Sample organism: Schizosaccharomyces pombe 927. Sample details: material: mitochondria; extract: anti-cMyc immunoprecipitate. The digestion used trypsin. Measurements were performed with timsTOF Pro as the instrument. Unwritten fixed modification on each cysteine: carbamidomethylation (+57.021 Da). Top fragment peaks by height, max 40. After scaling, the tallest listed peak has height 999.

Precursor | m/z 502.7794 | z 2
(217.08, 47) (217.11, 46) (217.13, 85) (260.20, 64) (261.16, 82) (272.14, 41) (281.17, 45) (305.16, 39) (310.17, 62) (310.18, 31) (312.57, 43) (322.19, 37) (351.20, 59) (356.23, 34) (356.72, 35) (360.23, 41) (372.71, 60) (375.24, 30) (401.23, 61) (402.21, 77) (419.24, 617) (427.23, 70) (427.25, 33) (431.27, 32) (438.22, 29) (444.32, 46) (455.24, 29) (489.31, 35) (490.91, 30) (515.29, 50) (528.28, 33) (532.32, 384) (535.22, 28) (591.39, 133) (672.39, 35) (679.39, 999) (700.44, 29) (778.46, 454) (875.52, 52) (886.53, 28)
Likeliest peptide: EPVFLPFR [high, 99%]
Modifications: none
Theoretical neutral mass: 1003.5491 Da
Explained intensity: 67%
Backbone bonds with an ion: 6 of 7
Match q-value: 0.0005
Taxon: Schizosaccharomyces pombe
Measured neutral mass: 1003.544 Da
Annotated peaks: y2+ +FR = 322.19, y3+ +P = 419.24, y4+ +L = 532.32, y5+ +F = 679.39, y6+ +V = 778.46, y7+ +P = 875.52, y3-H2O+ = 401.23, y3-NH3+ = 402.21, FL internal = 261.16, VFL internal = 360.23